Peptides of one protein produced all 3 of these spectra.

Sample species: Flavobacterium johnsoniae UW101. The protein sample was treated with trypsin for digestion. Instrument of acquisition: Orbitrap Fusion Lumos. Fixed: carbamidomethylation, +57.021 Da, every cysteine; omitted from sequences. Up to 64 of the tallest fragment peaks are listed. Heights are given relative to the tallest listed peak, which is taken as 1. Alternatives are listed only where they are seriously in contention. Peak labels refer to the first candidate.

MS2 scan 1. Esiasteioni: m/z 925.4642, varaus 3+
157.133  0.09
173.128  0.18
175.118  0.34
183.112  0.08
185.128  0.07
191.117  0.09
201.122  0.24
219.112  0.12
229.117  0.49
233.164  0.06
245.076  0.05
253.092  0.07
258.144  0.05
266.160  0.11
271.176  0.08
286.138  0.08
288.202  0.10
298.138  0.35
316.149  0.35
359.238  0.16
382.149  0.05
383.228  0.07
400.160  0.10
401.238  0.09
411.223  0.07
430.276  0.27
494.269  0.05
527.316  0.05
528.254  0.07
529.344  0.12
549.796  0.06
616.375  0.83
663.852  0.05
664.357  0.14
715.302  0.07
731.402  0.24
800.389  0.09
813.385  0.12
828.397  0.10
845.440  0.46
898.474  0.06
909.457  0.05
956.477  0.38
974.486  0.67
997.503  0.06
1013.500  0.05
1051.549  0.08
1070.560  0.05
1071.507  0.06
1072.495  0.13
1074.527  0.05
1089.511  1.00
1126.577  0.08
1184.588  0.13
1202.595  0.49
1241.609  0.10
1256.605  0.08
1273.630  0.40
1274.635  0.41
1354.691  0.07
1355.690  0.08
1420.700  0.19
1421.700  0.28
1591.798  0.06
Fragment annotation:
  175.118 y1
  288.202 y2
  359.238 y3
  430.276 y4
  529.344 y5
  616.375 y6
  731.402 y7
  845.440 y8
  974.486 y9
  1089.511 y10
  1202.595 y11
  1273.630 y12
  1420.700 y13
  229.117 b2
  316.149 b3
  956.477 b8
  1184.588 b10
  1241.609 b11
  1354.691 b12
  271.176 y2-NH3
  1071.507 y10-H2O
  1072.495 y10-NH3
  1256.605 y12-NH3
  298.138 b3-H2O
  411.223 b4-H2O
  1051.549 b9-H2O
  1013.500 b18-H2O(2+)
  201.122 a2
  157.133 internal-AL-CO
  185.128 internal-AL
  191.117 internal-FA-CO
  219.112 internal-FA
  245.076 internal-DE
  253.092 internal-DH
  258.144 internal-SVA
  266.160 internal-HK
  286.138 internal-IDG
  400.160 internal-FDH
  494.269 internal-DHKI
  528.254 internal-FDHK
  1274.635 y12+i
  1355.690 b12+i
  1421.700 y13+i
Proposed peptides:
* IDSIFDHKIDGIFALDENDSVAALR, near certain

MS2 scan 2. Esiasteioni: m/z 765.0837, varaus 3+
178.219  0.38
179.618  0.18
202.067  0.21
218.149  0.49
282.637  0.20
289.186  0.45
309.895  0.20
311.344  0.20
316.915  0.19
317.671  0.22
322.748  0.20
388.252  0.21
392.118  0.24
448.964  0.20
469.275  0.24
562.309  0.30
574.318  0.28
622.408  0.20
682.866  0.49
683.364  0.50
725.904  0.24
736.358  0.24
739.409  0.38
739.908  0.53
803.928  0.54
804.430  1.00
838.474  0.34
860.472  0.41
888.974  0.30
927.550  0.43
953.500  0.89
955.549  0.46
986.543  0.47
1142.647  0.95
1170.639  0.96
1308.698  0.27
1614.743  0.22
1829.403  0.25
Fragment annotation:
  218.149 y2
  289.186 y3
  388.252 y4
  574.318 y6
  986.543 y10
  562.309 y11(2+)
  955.549 b9
  1170.639 b11
  682.866 b13(2+)
  739.409 b14(2+)
  803.928 b15(2+)
  860.472 b16(2+)
  888.974 b17(2+)
  953.500 b18(2+)
  838.474 b8-H2O
  469.275 b9-H2O(2+)
  1142.647 a11
  683.364 b13(2+)+i
  739.908 b14(2+)+i
  804.430 b15(2+)+i
Proposed peptides:
* RLSPSLTTVSQHGIEIGEVAAK, near certain

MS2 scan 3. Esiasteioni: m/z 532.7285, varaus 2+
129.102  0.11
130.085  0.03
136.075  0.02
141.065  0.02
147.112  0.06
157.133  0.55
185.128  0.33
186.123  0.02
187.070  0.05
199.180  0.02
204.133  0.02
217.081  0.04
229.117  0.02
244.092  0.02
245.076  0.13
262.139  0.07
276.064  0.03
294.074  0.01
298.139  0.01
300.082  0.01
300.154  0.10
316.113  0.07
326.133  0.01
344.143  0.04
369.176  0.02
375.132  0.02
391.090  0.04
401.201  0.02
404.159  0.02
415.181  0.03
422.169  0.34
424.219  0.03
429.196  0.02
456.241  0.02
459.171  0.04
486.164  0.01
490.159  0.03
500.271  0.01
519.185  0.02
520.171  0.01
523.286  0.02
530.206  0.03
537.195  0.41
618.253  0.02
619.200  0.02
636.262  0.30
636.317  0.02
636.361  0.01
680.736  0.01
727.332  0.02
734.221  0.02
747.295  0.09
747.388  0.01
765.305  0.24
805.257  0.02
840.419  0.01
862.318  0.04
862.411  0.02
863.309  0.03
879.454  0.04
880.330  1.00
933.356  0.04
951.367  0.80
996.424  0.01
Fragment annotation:
  147.112 y1
  262.139 y2
  422.169 y3
  537.195 y4
  636.262 y5
  765.305 y6
  880.330 y7
  951.367 y8
  185.128 b2
  300.154 b3
  429.196 b4
  129.102 y1-H2O
  130.085 y1-NH3
  404.159 y3-H2O
  519.185 y4-H2O
  520.171 y4-NH3
  618.253 y5-H2O
  747.295 y6-H2O
  862.318 y7-H2O
  863.309 y7-NH3
  933.356 y8-H2O
  157.133 a2
  401.201 a4
  187.070 internal-AD
  217.081 internal-DE-CO
  229.117 internal-EV
  245.076 internal-DE
  276.064 internal-DC
  316.113 internal-ADE
  326.133 internal-DEV-H2O
  344.143 internal-DEV
  375.132 internal-VDC
  391.090 internal-DCD
  415.181 internal-ADEV
  459.171 internal-DEVD
  490.159 internal-VDCD
Proposed peptides:
* IADEVDCDK, near certain

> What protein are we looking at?
Transcriptional regulator, LacI family (Fjoh_1615, A5FJH4).

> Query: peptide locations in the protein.
IADEVDCDK (155-163), IDSIFDHKIDGIFALDENDSVAALR (235-259), RLSPSLTTVSQHGIEIGEVAAK (286-307).

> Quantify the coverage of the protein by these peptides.
Of the 341 residues in the protein, the peptides cover 56, or 16%.